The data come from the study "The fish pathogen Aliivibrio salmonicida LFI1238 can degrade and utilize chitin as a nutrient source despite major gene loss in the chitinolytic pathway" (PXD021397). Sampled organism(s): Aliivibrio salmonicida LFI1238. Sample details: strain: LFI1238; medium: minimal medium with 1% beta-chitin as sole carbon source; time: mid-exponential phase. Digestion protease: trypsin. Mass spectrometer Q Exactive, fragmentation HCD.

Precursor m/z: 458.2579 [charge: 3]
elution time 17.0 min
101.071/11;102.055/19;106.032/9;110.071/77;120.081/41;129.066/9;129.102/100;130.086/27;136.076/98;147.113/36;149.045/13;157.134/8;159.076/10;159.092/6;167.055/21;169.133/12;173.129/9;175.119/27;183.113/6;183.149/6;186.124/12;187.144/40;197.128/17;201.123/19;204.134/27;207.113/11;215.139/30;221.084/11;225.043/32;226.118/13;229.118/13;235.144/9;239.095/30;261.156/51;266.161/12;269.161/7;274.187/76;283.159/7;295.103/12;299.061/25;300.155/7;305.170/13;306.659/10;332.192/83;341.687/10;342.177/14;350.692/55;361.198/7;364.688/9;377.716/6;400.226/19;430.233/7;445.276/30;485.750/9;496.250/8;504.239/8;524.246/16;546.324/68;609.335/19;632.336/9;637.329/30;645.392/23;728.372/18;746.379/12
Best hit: HKVEAYVTIAGGK
Confidence: 0.99
Modifications: none
Chemical formula: C62H101N17O18
Cleavages seen: 9 of 12
Protein match: Ribosome-associated inhibitor A (raiA, B6EGD2)
Residues: 50-62
Protein's organism: Aliivibrio salmonicida
Stretches of unproven order: H1-K2, V3-A5
Peak annotations:
147.113: y1
204.134: y2
261.156: y3
332.192: y4
445.276: y5
546.324: y6
645.392: y7
266.161: b2
283.159: b5(2+)
728.372: b6
364.688: b6(2+)
129.102: y1-H2O
130.086: y1-NH3
186.124: y2-H2O
300.155: internal VEA
102.055: imm. E
110.071: imm. H
136.076: imm. Y